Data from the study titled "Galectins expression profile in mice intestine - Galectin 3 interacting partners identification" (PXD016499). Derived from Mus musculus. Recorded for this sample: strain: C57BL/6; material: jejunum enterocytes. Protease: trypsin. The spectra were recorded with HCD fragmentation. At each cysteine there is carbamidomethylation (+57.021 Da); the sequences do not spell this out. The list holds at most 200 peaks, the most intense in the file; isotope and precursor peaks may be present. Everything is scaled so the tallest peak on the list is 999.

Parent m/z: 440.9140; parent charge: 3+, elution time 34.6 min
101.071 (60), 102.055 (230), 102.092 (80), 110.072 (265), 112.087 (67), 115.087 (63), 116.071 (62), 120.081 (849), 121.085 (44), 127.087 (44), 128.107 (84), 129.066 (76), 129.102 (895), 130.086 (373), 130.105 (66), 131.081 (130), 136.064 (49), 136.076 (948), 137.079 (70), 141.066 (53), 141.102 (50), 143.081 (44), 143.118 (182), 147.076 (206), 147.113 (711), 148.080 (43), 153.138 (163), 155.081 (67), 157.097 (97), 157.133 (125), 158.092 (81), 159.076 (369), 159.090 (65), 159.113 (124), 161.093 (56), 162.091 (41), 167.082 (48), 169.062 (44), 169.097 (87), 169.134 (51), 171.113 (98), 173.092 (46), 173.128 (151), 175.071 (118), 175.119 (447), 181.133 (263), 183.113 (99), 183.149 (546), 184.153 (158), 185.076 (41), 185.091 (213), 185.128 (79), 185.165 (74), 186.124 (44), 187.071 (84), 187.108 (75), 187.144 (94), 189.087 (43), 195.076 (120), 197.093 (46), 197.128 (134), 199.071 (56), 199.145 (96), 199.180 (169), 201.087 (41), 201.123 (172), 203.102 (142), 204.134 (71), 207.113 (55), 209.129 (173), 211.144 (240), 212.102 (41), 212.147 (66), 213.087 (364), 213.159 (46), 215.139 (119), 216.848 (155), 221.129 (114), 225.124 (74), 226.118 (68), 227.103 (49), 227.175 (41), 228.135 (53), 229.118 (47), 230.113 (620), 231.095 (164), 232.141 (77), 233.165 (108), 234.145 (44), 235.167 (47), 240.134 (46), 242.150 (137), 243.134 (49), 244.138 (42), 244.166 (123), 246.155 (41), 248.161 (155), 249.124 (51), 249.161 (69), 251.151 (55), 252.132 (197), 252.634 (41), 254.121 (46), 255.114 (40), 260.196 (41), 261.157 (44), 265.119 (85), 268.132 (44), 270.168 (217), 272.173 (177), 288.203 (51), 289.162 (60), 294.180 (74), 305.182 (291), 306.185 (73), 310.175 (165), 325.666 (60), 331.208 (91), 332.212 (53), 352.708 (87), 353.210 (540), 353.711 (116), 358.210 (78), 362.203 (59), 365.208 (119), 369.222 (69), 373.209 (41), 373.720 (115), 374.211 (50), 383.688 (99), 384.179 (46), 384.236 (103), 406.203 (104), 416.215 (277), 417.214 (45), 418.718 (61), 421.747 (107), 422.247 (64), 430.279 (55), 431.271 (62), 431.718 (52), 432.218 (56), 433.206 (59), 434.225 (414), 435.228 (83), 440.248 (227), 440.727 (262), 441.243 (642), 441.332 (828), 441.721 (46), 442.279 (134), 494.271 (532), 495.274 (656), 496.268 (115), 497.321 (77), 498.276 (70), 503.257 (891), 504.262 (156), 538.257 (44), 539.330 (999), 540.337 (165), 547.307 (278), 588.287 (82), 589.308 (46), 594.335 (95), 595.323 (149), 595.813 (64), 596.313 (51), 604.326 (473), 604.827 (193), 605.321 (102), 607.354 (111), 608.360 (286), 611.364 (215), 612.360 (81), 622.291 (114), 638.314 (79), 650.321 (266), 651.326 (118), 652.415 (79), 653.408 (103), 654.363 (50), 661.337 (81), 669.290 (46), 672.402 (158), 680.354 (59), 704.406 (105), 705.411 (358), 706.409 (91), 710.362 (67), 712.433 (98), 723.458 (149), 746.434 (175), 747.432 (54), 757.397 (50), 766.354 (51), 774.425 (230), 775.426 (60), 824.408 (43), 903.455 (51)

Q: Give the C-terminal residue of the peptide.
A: That is lysine (K).

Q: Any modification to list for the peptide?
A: No reportable modification.

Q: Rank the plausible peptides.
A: LNRLNYIEGTK
Conf.: 99%

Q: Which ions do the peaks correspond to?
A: 136.076 [Y immonium], 129.102 [y1-H2O], 147.113 [y1], 604.326 [y10(2+)], 434.225 [y4], 130.086 [y1-NH3], 305.182 [y3], 547.307 [y5], 416.215 [y4-H2O], 774.425 [b6], 102.055 [E immonium], 611.364 [b5], 604.827 [y10(2+) 13C], 746.434 [a6], 248.161 [y2], 595.323 [y10-H2O(2+)], 365.208 [y9(3+)], 384.236 [b3], 594.335 [b5-NH3], 435.228 [y4 13C], 497.321 [b4], 306.185 [y3 13C], 137.079 [Y immonium 13C], 498.276 [int(NRLN)], 249.161 [b4(2+)], 112.087 [R-NH3 immonium], 130.105 [y1-H2O 13C], 595.813 [y10-NH3(2+)], 116.071 [y2-NH3(2+)], 775.426 [b6 13C], 747.432 [a6 13C], 228.135 [b2], 596.313 [y10-NH3(2+) 13C], 757.397 [b6-NH3], 824.408 [y7]